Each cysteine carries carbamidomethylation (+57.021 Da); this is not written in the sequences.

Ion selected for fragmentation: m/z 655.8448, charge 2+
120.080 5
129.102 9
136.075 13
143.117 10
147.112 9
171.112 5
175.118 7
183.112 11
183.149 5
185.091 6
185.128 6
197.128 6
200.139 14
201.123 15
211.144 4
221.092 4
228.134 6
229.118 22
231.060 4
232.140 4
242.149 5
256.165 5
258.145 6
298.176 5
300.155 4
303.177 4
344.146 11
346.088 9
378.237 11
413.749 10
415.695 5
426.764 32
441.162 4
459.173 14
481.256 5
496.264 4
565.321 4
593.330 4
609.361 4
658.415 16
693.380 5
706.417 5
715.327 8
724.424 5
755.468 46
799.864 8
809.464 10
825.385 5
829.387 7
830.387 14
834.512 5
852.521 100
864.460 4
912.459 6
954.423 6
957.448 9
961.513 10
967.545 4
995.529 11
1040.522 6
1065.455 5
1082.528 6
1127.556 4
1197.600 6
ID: LDDDPPPSTLLK
Probability: 0.99
Close rivals: none close
Theoretical neutral mass: 1309.6765 Da
Mass error: -1.1 ppm
Intensity explained: 53%
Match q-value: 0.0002
Protein: Small ribosomal subunit protein uS15m (MRPS15, P82914)
Protein positions: 63-74
Observed mass: 1309.675 Da
Order not shown by the fragments: P7-L11
Ion assignments:
120.080 5 ?
129.102 9 y1-H2O
136.075 13 ?
143.117 10 ?
147.112 9 y1
171.112 5 ?
175.118 7 ?
183.112 11 ?
183.149 5 ?
185.091 6 internal-PS
185.128 6 ?
197.128 6 ?
200.139 14 ?
201.123 15 a2
211.144 4 ?
221.092 4 ?
228.134 6 ?
229.118 22 b2
231.060 4 internal-DD
232.140 4 ?
242.149 5 ?
256.165 5 ?
258.145 6 ?
298.176 5 ?
300.155 4 ?
303.177 4 ?
344.146 11 b3
346.088 9 internal-DDD
378.237 11 y7^2
413.749 10 ?
415.695 5 ?
426.764 32 y8^2
441.162 4 b4-H2O
459.173 14 b4
481.256 5 ?
496.264 4 ?
565.321 4 ?
593.330 4 internal-PPPSTL
609.361 4 internal-PPSTLL
658.415 16 y6
693.380 5 ?
706.417 5 ?
715.327 8 ?
724.424 5 ?
755.468 46 y7
799.864 8 ?
809.464 10 ?
825.385 5 ?
829.387 7 ?
830.387 14 ?
834.512 5 y8-H2O
852.521 100 y8
864.460 4 ?
912.459 6 ?
954.423 6 ?
957.448 9 ?
961.513 10 ?
967.545 4 y9
995.529 11 ?
1040.522 6 ?
1065.455 5 ?
1082.528 6 ?
1127.556 4 ?
1197.600 6 y11

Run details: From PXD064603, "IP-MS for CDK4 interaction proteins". The sample analysed here came from Homo sapiens. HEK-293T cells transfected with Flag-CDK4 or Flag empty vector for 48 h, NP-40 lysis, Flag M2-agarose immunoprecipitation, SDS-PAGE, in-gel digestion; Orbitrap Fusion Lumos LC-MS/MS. Sample conditions: strain: HEK-293T; material: cells; genotype: Flag empty vector; treatment: anti-Flag immunoprecipitation; time: 48 h after transfection; extract: Flag M2-agarose pull-down, SDS-PAGE. Digestion was done with trypsin. Spectra were recorded on Orbitrap Fusion Lumos using HCD fragmentation.